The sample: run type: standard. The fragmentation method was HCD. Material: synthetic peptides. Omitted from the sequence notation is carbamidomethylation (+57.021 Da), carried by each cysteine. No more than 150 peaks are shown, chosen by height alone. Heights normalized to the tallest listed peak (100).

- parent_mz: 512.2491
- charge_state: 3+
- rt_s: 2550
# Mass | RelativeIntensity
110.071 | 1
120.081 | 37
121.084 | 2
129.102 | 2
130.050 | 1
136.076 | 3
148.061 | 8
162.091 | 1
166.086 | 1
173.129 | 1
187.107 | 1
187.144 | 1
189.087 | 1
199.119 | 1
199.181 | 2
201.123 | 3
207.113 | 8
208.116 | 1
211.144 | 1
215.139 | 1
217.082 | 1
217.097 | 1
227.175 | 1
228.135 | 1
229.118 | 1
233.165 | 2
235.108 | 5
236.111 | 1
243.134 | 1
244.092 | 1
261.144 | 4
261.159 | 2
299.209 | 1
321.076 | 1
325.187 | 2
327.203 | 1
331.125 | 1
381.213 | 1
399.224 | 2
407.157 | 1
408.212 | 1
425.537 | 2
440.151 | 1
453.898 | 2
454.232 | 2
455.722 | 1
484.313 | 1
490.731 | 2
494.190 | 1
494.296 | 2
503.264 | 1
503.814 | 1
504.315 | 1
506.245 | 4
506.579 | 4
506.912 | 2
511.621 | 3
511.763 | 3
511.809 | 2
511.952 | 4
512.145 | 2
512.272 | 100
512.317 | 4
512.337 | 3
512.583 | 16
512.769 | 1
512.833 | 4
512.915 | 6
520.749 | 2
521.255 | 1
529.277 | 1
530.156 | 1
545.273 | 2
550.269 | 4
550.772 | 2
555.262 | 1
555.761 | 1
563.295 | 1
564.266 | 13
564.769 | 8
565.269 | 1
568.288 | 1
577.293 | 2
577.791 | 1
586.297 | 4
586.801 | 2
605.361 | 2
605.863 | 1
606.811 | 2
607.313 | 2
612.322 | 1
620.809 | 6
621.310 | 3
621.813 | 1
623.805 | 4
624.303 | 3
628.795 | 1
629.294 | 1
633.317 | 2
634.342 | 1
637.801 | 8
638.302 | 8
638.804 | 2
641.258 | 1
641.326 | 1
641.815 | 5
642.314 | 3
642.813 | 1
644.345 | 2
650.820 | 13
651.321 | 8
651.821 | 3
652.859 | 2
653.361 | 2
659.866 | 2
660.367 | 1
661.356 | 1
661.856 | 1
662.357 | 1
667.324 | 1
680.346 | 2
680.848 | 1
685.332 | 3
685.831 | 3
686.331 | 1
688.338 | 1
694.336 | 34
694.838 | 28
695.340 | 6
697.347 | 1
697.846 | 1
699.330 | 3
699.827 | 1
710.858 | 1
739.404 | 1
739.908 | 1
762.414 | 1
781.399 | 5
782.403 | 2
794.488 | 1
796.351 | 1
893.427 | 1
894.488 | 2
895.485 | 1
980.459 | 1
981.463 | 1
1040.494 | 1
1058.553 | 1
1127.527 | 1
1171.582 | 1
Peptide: FSENYIHVHFLE
Confidence: 99%
Chemical formula: C73H99N17O20
Calculated monoisotopic mass: 1533.7252 Da
Mass error: +0.2 ppm
Share of listed intensity explained: 39%
Bonds covered: 10 of 11
Order not fixed by the main ion series: F1-S2
Assignments:
- 148.061: y1
- 261.144: y2
- 408.212: y3
- 545.273: y4
- 644.345: y5
- 781.399: y6
- 894.488: y7
- 529.277: y8^2
- 1171.582: y9
- 586.297: y9^2
- 650.820: y10^2
- 235.108: b2
- 641.258: b5
- 1127.527: b9
- 564.266: b9^2
- 637.801: b10^2
- 130.050: y1-H2O
- 243.134: y2-H2O
- 577.293: y9-H2O^2
- 641.815: y10-H2O^2
- 217.097: b2-H2O
- 555.262: b9-H2O^2
- 628.795: b10-H2O^2
- 685.332: b11-H2O^2
- 685.831: b11-NH3^2
- 207.113: a2
- 506.245: parent-H2O^3
- 189.087: internal SE-CO
- 217.082: internal SE
- 233.165: internal FL-CO
- 244.092: internal EN
- 261.159: internal FL
- 331.125: internal SEN
- 407.157: internal ENY
- 494.190: internal SENY
- 110.071: imm. H
- 120.081: imm. F
- 136.076: imm. Y
- 121.084: imm. F iso1
- 208.116: a2 iso1
- 236.111: b2 iso1
- 506.579: parent-H2O^3 iso1
- 506.912: parent-H2O^3 iso2
- 555.761: b9-H2O^2 iso1
- 564.769: b9^2 iso1
- 565.269: b9^2 iso2
- 577.791: y9-H2O^2 iso1
- 586.801: y9^2 iso1
- 629.294: b10-H2O^2 iso1
- 638.302: b10^2 iso1
- 638.804: b10^2 iso2
- 642.314: y10-H2O^2 iso1
- 642.813: y10-H2O^2 iso2
- 651.321: y10^2 iso1
- 651.821: y10^2 iso2
- 686.331: b11-NH3^2 iso1
- 782.403: y6 iso1
- 895.485: y7 iso1